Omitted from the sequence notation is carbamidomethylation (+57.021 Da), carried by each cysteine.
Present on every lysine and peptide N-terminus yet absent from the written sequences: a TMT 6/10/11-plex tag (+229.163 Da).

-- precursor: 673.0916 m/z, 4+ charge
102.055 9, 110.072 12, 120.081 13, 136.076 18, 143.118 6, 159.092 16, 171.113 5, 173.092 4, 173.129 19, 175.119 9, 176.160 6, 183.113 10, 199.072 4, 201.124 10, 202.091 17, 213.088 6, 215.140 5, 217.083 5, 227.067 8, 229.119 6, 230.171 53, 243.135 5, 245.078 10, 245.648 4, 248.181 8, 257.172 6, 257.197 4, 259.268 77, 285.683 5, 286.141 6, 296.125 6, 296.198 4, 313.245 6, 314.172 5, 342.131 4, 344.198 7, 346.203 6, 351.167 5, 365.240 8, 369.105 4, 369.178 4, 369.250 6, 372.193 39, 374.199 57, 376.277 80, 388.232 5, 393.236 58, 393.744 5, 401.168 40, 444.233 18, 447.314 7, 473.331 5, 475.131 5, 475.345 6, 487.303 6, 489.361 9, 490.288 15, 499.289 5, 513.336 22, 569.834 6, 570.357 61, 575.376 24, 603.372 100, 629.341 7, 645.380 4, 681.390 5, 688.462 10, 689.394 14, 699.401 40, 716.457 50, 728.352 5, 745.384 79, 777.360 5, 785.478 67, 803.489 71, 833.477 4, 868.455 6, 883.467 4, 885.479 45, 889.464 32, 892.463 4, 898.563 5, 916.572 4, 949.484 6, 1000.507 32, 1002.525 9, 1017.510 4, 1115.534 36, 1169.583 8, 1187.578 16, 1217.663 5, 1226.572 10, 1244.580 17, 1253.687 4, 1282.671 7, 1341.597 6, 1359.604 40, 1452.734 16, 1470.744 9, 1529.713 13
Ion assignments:
y1: 376.277
y2: 513.336
y2++: 257.172
y3: 570.357
y3++: 285.683
y4: 699.401
y5: 885.479
y6: 1000.507
y7: 1115.534
y8: 1244.580
y9: 1359.604
y11: 1529.713
b1: 393.236
b2: 490.288
b3: 603.372
b4: 716.457
b5: 803.489
b6: 916.572
b9: 1217.663
y4-H2O: 681.390
y5-NH3: 868.455
y8-H2O: 1226.572
y9-H2O: 1341.597
b5-H2O: 785.478
b6-H2O: 898.563
a1: 365.240
a3: 575.376
a4: 688.462
int GL-CO: 143.118
int GL: 171.113
int IS-CO: 173.129
int IS-H2O: 183.113
int IS: 201.124
int IE-CO: 215.140
int ED-CO: 217.083
int ED-H2O: 227.067
int LD: 229.119
int IE: 243.135
int ED: 245.078
int DGL: 286.141
int DGLD: 401.168
int DEN[+0.9840]D: 475.131
E immonium: 102.055
H immonium: 110.072
Y immonium: 136.076
W immonium: 159.092
intact tag: 230.171
Top candidate: YPIISIEDGLDEN[+0.9840]DWEGHK
Match confidence: secure, 99%
Mods: deamidation on N13; Molecular formula: C115[13C]8H183N25[15N]2O40; Calculated monoisotopic mass: 2688.3325 Da; Cleavages seen: 17 of 18; Protein: Enolase (eno, P37869)

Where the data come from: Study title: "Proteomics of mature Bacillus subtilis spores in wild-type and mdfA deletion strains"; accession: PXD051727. Derived from Bacillus subtilis PY79. Sample conditions: strain: PY79; material: mature spores; extract: high pH reversed-phase peptide fraction; fraction: 2. Proteins were subjected to digestion with trypsin. MS used: Orbitrap Fusion.